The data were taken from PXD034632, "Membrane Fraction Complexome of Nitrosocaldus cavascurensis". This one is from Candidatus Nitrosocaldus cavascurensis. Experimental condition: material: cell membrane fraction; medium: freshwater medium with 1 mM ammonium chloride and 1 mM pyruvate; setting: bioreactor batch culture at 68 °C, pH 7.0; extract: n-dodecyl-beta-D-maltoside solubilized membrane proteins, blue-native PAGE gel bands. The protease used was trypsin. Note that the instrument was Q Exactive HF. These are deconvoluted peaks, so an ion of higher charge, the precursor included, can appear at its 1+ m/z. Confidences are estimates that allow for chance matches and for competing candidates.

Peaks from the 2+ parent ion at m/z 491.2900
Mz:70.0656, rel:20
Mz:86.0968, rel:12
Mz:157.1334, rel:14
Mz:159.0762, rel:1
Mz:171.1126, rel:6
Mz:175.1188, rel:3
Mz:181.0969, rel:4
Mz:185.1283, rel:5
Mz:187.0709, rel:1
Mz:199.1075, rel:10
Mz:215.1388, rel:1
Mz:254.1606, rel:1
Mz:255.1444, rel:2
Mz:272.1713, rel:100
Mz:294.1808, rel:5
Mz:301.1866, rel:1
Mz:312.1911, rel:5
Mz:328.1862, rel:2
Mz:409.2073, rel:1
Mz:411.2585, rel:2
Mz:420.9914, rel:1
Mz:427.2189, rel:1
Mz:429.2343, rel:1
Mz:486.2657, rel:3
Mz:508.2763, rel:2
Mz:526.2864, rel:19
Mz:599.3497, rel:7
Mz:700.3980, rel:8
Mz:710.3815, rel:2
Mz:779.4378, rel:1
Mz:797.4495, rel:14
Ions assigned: y1 +R (175.1188), y2 +P (272.1713), y4 +VD (486.2657), y5 +I (599.3497), y6 +T (700.3980), y7 +P (797.4495), b2 +AL (185.1283), y2-H2O (254.1606), y2-NH3 (255.1444), y7-H2O (779.4378), a2 (157.1334), internal PT-CO (171.1126), internal PT-H2O (181.0969), internal PT (199.1075), internal TI (215.1388), internal LPT-H2O (294.1808), internal LPT (312.1911), internal IVD (328.1862), internal PTIV (411.2585), internal TIVD (429.2343), internal PTIVD (526.2864), P immonium (70.0656), L/I immonium (86.0968)
Matches:
  ALPTIVDPR (prob. 0.99)
Formula: C44H76N12O13 | Monoisotopic mass: 980.5655 Da | Matched intensity: 95% | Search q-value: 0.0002 | Organism: Candidatus Nitrosocaldus | Observed mass: 980.565 Da